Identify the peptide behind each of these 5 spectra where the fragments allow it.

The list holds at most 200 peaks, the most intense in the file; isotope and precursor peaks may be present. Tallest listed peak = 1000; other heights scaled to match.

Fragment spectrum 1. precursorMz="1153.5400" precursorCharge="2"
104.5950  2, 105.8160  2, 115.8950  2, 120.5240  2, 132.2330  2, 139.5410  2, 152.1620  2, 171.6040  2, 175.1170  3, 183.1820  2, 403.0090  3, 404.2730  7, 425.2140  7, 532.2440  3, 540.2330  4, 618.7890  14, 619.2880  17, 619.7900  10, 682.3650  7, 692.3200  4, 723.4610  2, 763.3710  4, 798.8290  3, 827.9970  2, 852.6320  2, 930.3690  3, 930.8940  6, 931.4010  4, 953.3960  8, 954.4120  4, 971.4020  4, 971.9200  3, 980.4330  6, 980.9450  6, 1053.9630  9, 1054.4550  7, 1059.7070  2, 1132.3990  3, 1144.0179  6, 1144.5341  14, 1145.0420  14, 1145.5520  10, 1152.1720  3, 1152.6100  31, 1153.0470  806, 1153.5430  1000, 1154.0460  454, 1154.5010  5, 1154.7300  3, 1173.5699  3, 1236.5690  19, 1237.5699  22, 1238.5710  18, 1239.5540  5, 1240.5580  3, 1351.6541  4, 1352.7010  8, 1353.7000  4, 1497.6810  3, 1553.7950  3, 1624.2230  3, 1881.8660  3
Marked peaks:
1153.5430  prec++ iso1
1153.0470  prec++
1154.0460  prec++ iso2
1145.0420  prec-NH3++ iso1
1144.5341  prec-NH3++
1145.5520  prec-NH3++ iso2
953.3960  y8
1352.7010  b10
425.2140  y3
404.2730  b1
682.3650  b3
1144.0179  prec-H2O++
1353.7000  b10 iso1
540.2330  y4
175.1170  y1
1553.7950  b12
Best match: (itraq8)-VYDLLNSGADSNPDDSYR as its M+1 isotope
Posterior probability: 65%
Other contenders: (itraq8)-VYDLLN(deam)SGADSNPDDSYR (prob. 5%); something else (prob. 30%)
The extra dalton could be deamidation or an isotope peak.

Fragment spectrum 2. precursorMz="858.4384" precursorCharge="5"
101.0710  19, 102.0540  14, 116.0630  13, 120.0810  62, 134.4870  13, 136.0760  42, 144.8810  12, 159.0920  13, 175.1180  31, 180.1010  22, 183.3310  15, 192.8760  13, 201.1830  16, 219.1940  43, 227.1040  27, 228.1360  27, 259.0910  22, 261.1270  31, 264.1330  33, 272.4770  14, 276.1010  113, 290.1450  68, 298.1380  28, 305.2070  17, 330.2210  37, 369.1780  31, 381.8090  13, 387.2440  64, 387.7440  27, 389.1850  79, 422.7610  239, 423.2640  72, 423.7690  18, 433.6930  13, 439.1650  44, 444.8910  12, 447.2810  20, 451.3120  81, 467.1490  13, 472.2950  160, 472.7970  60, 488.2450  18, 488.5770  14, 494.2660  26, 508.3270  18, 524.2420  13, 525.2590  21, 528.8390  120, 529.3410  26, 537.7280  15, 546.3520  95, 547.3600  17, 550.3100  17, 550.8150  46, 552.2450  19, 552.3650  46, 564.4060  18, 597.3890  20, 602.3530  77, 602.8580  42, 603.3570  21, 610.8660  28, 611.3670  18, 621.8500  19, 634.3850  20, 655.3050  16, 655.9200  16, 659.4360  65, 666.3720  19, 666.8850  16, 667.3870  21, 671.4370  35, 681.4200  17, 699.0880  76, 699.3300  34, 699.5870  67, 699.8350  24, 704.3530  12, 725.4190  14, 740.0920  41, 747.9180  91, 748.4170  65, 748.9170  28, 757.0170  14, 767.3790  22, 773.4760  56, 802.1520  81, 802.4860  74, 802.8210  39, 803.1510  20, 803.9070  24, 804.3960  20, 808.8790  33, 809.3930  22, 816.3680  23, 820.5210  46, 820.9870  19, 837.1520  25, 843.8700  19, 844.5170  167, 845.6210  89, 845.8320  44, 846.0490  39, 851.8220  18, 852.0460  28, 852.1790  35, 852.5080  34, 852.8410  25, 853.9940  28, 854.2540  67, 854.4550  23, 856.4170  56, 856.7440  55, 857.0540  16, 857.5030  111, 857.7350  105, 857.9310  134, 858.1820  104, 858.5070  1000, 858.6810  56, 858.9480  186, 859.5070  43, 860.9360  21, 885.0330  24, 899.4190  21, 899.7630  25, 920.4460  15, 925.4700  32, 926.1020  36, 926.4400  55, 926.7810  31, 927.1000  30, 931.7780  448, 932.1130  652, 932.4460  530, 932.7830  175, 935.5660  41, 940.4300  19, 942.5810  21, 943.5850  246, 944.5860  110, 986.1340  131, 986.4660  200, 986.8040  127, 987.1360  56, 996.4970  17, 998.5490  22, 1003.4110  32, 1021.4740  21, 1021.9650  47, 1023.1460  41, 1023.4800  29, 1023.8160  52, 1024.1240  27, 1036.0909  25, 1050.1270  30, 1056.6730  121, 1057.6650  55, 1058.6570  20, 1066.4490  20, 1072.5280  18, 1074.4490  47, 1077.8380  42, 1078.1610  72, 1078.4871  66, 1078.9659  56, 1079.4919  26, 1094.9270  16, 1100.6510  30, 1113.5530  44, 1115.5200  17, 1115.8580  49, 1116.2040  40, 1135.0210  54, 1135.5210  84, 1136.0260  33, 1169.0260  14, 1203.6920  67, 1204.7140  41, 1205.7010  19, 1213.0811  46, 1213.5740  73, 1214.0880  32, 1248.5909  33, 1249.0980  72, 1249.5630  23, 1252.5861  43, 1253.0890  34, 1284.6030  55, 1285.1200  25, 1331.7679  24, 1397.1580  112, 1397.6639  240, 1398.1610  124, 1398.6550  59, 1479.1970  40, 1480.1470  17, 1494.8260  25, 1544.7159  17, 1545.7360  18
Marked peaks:
943.5850  b7
1397.6639  y26++
844.5170  b6
1398.1610  y26++ iso1
1056.6730  b8
944.5860  b7 iso1
546.3520  b3
1135.5210  y20++
389.1850  internal LM(ox)Q
1249.0980  y23++
290.1450  y2
1203.6920  b9
659.4360  b4
1398.6550  y26++ iso2
1078.9659  y19++
773.4760  b5
1284.6030  y24++
1115.8580  y30+++
1074.4490  y9
439.1650  internal M(ox)QY
136.0760  Imm-Y
1479.1970  y27++
1136.0260  y20++ iso1
1003.4110  y8
175.1180  y1
369.1780  internal PEAA
298.1380  internal PEA
1494.8260  b11
1331.7679  b10
809.3930  y22+++
1021.4740  y18++
447.2810  b2
552.2450  internal LM(ox)QY
101.0710  Imm-Q
547.3600  b3 iso1
1544.7159  y13
537.7280  y9++
102.0540  Imm-E
Best match: (itraq8)-AAVINAVLM(ox)QYPEAAGVLN(deam)GESHSPLFLAFEHNADDR
Posterior probability: 55%
Other contenders: (itraq8)-AAVINAVLM(ox)QYPEAAGVLNGESHSPLFLAFEHNADDR as its M+1 isotope (prob. 25%); something else (prob. 20%)
The extra dalton could be deamidation or an isotope peak.
Protein: Myosin B (C6JVY4)
Organism: Phaeodactylum tricornutum

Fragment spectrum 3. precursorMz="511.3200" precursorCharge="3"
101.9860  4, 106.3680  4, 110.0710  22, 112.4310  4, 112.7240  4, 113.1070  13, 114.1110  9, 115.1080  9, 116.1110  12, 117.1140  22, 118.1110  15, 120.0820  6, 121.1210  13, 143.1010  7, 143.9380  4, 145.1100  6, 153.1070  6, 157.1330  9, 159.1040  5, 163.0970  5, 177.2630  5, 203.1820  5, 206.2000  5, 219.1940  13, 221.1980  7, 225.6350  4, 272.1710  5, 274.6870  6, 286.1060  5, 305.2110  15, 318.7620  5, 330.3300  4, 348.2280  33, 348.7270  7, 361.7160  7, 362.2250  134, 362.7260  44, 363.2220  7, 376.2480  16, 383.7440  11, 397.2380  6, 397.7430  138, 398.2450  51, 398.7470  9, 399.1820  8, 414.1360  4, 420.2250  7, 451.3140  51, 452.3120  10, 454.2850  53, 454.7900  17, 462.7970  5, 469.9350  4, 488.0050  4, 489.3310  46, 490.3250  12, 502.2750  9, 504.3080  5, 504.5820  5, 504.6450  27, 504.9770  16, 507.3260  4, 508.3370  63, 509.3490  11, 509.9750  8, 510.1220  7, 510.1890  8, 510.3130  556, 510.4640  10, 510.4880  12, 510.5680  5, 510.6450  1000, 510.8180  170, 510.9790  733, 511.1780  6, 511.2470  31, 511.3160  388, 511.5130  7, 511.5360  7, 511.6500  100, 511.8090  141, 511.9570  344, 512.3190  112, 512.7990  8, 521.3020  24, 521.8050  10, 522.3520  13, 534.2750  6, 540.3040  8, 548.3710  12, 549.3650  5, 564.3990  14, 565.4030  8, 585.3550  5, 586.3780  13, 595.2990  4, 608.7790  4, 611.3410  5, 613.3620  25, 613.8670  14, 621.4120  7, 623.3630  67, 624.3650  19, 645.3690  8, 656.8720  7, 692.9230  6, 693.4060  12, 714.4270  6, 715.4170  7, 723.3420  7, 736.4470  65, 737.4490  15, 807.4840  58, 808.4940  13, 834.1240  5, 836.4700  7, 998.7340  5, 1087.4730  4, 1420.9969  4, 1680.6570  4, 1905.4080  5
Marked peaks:
510.6450  prec+++
510.9790  prec+++ iso1
511.3160  prec+++ iso2
397.7430  b5++
362.2250  b4++
511.6500  prec+++ iso3
623.3630  y3
736.4470  y4
508.3370  y2
807.4840  y5
454.2850  b6++
398.2450  b5++ iso1
451.3140  y1
489.3310  b2
362.7260  b4++ iso1
504.6450  prec-H2O+++
521.3020  y7++
110.0710  Imm-H
117.1140  reporter ion
624.3650  y3 iso1
454.7900  b6++ iso1
376.2480  b1
504.9770  prec-H2O+++ iso1
305.2110  whole tag
737.4490  y4 iso1
118.1110  reporter ion
586.3780  b3
113.1070  reporter ion
121.1210  reporter ion
808.4940  y5 iso1
116.1110  reporter ion
490.3250  y2-H2O
521.8050  y7++ iso1
398.7470  b5++ iso2
114.1110  reporter ion
115.1080  reporter ion
540.3040  b8++
Best match: (itraq8)-ALPHALDGK(itraq8) as its M+2 isotope
Posterior probability: 99%
Other contenders: none found
Protein: BHLH domain-containing protein (PTTT1_LOCUS23165, A0A8J9SM20)
Organism: Phaeodactylum tricornutum

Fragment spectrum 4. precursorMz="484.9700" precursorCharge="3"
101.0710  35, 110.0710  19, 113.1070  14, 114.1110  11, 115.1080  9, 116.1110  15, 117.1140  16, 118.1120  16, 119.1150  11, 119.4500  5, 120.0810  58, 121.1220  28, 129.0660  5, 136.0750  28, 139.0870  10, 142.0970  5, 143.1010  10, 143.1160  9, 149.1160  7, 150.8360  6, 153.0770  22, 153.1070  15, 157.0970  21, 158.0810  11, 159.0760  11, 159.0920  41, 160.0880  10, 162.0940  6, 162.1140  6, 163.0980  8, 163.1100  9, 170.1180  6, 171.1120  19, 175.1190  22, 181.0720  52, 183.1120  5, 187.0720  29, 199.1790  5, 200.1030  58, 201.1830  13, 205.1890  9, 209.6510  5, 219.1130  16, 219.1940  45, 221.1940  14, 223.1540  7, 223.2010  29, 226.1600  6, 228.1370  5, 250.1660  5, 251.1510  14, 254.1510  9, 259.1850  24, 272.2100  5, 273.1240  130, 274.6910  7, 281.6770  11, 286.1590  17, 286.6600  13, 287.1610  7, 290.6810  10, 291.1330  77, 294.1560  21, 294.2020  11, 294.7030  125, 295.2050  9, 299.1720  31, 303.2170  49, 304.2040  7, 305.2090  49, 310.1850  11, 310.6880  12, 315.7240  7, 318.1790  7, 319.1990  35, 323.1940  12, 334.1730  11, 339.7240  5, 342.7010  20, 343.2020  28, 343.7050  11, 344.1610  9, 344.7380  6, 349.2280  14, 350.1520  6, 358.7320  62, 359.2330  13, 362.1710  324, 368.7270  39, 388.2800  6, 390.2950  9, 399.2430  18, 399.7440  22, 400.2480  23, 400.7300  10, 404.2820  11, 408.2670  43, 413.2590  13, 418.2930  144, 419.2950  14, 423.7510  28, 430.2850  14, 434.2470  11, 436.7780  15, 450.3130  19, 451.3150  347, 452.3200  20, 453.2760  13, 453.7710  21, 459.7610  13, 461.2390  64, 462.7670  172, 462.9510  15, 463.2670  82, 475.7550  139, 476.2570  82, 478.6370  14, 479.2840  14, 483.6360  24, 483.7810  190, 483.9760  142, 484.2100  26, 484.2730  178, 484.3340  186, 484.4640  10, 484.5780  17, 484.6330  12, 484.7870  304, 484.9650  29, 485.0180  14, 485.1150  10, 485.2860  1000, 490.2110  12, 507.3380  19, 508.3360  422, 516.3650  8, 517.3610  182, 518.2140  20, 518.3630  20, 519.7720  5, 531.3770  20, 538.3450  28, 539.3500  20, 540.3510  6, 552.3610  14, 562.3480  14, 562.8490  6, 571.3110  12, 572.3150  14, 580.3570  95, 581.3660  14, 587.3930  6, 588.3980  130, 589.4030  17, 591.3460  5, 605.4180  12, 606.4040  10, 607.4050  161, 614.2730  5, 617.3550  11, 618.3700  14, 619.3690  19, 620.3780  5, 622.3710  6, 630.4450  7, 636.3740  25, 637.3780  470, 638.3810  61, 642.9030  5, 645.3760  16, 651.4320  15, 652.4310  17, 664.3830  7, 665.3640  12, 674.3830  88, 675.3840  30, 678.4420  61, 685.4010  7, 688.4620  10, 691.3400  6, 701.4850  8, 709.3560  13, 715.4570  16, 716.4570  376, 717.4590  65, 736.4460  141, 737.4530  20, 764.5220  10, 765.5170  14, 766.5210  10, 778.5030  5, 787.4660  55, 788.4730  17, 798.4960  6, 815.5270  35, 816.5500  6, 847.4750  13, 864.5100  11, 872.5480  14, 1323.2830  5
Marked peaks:
637.3780  y3
716.4570  b4
451.3150  y1
517.3610  b2
418.2930  b1
736.4460  y4
588.3980  b3
580.3570  y2
717.4590  b4 iso1
638.3810  y3 iso1
305.2090  whole tag
368.7270  y4++
101.0710  Imm-Q
815.5270  b5
299.1720  internal VAQ
484.9650  prec+++ iso1
121.1220  reporter ion
423.7510  y5-H2O++
518.3630  b2 iso1
452.3200  y1 iso1
737.4530  y4 iso1
619.3690  y3-H2O
589.4030  b3 iso1
117.1140  reporter ion
118.1120  reporter ion
116.1110  reporter ion
113.1070  reporter ion
478.6370  prec-H2O+++
872.5480  b6
562.3480  y2-H2O
419.2950  b1 iso1
459.7610  y6-NH3++
847.4750  y5-NH3
484.6330  prec+++
310.6880  y3-H2O++ iso1
864.5100  y5
281.6770  y2-H2O++
114.1110  reporter ion
310.1850  y3-H2O++
119.1150  reporter ion
688.4620  a4
290.6810  y2++
115.1080  reporter ion
390.2950  a1
226.1600  y1++
798.4960  b5-NH3
620.3780  y3-H2O iso1
Best match: (itraq8)-IVAQVGEK(itraq8) as its M+1 isotope
Posterior probability: 99%
Other contenders: none found

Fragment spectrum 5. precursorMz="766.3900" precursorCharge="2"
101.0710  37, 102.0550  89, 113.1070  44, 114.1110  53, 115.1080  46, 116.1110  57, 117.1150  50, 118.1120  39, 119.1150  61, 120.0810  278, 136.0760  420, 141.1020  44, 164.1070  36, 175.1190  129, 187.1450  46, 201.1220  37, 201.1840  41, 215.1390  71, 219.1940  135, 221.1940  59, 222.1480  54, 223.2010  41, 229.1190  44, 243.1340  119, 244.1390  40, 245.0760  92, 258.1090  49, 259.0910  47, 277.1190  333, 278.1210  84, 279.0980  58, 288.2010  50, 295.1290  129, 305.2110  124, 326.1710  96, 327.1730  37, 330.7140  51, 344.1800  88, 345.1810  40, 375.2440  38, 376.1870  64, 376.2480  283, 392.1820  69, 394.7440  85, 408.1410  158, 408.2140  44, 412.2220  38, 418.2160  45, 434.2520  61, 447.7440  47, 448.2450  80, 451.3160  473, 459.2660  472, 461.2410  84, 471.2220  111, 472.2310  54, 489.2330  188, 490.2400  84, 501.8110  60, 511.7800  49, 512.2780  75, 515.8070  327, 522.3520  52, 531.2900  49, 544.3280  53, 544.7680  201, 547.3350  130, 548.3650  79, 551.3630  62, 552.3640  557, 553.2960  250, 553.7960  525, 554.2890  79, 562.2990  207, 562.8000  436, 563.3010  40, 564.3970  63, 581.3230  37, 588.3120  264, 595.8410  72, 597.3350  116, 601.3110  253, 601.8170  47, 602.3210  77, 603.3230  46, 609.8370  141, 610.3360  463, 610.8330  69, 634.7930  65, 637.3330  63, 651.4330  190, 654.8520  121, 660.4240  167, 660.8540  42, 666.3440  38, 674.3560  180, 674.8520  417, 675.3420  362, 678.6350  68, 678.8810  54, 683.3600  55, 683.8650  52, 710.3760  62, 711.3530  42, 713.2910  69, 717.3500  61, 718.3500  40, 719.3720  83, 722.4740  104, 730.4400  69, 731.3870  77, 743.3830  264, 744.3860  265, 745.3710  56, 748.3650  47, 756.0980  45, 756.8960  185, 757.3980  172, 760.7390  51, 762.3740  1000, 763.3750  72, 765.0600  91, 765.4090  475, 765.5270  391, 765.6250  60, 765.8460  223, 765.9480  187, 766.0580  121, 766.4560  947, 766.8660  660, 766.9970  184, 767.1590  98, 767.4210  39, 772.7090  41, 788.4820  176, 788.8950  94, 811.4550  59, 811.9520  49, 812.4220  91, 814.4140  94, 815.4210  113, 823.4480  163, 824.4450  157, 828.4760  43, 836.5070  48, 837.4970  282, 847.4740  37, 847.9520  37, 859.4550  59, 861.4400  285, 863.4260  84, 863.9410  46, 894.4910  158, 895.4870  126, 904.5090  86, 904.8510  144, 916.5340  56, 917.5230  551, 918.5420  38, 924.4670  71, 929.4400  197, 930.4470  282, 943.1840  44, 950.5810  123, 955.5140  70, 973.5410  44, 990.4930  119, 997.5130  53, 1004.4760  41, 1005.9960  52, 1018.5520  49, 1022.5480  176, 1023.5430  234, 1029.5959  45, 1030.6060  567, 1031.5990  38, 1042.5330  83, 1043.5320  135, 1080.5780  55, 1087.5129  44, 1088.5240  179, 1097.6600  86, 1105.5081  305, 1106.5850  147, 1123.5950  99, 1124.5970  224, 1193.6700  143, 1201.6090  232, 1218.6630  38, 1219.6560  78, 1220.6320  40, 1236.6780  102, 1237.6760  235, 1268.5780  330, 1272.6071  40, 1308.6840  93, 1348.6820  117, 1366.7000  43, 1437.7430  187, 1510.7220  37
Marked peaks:
277.1190  y2-H2O
1237.6760  b8
1023.5430  b6
1124.5970  b7
823.4480  b4
894.4910  b5
824.4450  b4 iso1
1106.5850  b7-H2O
295.1290  y2
895.4870  b5 iso1
1348.6820  b9-H2O
102.0550  Imm-E
278.1210  y2-H2O iso1
1219.6560  b8-H2O
710.3760  b3
119.1150  reporter ion
116.1110  reporter ion
114.1110  reporter ion
117.1150  reporter ion
115.1080  reporter ion
113.1070  reporter ion
408.2140  y3
1366.7000  b9
1220.6320  b8-NH3
118.1120  reporter ion
581.3230  b2
Best match: (itraq8)-FEEIAQ(deam)TLEF
Posterior probability: 75%
Other contenders: something else (prob. 25%)

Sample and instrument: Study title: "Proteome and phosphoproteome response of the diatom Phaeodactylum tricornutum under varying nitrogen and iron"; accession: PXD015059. Organism: Phaeodactylum tricornutum. Digestion protease: trypsin. Instrument | LTQ Orbitrap Velos.